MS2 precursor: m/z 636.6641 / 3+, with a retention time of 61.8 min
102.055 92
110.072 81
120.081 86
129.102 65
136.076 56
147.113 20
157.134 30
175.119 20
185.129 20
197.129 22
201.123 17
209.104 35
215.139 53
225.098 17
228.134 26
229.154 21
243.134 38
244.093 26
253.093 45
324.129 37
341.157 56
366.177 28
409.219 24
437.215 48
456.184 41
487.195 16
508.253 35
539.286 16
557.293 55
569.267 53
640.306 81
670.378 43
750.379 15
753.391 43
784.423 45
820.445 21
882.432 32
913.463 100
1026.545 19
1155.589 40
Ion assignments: y3 (341.157), y4 (456.184), y5 (569.267), y6 (640.306), y7 (753.391), y8 (882.432), b5 (557.293), b6 (670.378), b7 (784.423), b8 (913.463), b9 (1026.545), b10 (1155.589), y3-17 (324.129), b5-18 (539.286), IA-28 internal (157.134), IA internal (185.129), HA internal (209.104), LE-28 internal (215.139), DH-28 internal (225.098), IN internal (228.134), LE internal (243.134), NE internal (244.093), DH internal (253.093), LDH internal (366.177), ALDH internal (437.215), imm. E (102.055), imm. H (110.072)
What it could be:
1) KLEADINELEIALDHAN - secure, 99%
Calculated mass: 1906.9636 Da; Mass error: +3.6 ppm; Share of listed intensity explained: 74%; Bond coverage: 10 of 16; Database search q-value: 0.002; Specificity: one end was not made by the enzyme

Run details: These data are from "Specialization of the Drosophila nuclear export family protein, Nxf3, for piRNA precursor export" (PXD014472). In terms of species, the sample is from Drosophila melanogaster. The enzyme used for digestion was trypsin. The peptide ions were fragmented by HCD; the mass spectrometer was Q Exactive HF.